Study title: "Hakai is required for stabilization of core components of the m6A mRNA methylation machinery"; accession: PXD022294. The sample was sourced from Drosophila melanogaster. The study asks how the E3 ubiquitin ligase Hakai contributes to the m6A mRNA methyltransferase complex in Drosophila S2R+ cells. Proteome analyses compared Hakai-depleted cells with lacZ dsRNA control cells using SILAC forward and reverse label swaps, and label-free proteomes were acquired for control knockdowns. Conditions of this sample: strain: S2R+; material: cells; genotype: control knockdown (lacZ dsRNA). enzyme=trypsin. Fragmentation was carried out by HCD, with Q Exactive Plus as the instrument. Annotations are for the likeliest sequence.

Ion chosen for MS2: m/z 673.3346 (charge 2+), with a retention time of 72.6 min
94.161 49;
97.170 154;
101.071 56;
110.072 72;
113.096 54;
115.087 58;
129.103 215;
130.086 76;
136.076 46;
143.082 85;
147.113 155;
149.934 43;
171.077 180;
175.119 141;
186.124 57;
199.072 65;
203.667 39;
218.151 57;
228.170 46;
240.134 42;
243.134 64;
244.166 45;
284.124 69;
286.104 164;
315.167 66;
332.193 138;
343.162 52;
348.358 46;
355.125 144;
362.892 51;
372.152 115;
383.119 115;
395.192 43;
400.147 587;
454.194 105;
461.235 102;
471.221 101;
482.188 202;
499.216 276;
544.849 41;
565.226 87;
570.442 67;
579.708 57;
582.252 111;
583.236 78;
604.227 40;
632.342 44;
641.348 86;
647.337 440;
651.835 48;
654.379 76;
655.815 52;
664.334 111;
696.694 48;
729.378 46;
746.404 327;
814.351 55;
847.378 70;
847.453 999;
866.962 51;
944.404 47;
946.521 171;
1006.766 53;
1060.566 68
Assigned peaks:
847.453: y8
400.147: b4
647.337: y6
746.404: y7
499.216: b5
129.103: y1-H2O
482.188: b5-NH3
171.077: b2
946.521: y9
286.104: b3
147.113: y1
332.193: y3
372.152: a4
383.119: b4-NH3
582.252: b6-H2O
664.334: parent-H2O^2+
461.235: y4
471.221: a5
143.082: a2
583.236: b6-NH3
130.086: y1-NH3
1060.566: y10
315.167: y3-NH3
218.151: y2
343.162: int(VEN)
729.378: y7-NH3
Shortlist: {"[Delta:H(2)C(2)]-SGDNVTVSVENAK": "85%"}
Calculated mass: 1344.6521 Da; Error: +1.9 ppm; Intensity explained: 68%; Cleavages seen: 10 of 12; Taxon: Drosophila melanogaster; Neutral mass: 1344.655 Da